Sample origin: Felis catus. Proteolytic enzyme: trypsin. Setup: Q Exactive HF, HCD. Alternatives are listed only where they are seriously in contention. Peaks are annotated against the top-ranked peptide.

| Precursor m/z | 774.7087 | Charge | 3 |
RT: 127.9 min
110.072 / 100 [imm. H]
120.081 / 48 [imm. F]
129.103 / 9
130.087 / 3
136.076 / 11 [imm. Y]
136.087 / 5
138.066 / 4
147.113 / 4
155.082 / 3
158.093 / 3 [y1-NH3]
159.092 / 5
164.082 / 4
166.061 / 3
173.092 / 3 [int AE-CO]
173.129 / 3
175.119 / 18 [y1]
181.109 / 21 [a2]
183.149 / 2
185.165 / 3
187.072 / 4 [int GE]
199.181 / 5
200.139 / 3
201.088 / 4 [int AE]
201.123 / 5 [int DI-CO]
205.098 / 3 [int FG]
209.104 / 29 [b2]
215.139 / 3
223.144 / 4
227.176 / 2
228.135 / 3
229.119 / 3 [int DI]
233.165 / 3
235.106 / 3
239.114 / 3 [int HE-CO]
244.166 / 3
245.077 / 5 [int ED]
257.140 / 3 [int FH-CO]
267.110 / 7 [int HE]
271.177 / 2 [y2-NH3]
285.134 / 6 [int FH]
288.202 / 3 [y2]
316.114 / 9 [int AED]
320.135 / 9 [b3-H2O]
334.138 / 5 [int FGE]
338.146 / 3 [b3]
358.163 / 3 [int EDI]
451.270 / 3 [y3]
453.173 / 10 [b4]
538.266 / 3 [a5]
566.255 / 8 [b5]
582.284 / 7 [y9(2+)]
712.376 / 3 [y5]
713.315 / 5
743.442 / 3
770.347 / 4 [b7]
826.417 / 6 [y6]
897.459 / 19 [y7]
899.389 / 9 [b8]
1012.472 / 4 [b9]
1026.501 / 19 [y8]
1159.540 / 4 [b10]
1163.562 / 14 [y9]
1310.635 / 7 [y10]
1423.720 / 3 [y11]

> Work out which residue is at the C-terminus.
It is arginine (R).

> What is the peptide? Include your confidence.
HAEDIFGELFHEANNFYIR - 0.99